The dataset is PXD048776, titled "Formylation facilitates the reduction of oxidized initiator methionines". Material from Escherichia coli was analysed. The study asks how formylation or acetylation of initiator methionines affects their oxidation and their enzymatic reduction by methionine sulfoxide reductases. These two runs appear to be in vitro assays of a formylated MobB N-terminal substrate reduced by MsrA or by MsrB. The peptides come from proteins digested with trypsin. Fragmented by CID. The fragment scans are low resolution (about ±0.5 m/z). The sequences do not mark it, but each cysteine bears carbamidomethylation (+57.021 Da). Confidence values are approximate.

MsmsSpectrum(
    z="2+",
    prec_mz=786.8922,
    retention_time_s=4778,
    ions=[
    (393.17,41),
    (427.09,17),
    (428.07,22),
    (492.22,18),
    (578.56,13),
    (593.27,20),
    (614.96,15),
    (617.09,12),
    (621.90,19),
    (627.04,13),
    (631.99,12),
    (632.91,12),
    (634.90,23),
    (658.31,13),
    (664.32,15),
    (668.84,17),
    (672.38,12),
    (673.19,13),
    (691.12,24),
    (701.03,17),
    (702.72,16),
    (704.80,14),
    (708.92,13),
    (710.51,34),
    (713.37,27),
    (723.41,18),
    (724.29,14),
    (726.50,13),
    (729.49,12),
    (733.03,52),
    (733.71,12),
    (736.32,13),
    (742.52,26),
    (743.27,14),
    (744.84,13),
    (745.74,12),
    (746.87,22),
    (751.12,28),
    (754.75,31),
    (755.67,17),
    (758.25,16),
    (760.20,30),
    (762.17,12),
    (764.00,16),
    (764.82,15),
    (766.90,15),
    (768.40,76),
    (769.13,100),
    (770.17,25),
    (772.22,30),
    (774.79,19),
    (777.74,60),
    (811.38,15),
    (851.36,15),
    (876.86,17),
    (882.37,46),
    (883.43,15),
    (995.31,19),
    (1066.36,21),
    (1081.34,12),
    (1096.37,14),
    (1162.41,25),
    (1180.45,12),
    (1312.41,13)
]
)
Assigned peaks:
mz,ion
393.17,y(3)
492.22,y(4)
593.27,y(5)
664.32,y(6)
811.38,y(7)
882.37,y(8)
1096.37,y(10)
713.37,y(13)²⁺
691.12,b(6)
1081.34,b(10)
1180.45,b(11)
673.19,b(6)-H2O
1162.41,b(11)-H2O
777.74,precursor-H2O²⁺
883.43,y(8) isotope
Putative peptide: M(+15.99)LDTTLAM(+15.99)ATVAFR (0.99)
Theoretical neutral mass: 1571.7688 Da | Bond coverage: 8 of 13 | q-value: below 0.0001 | Protein's organism: Escherichia coli | Order not shown by the fragments: L2-T4, T5-L6, A12-R14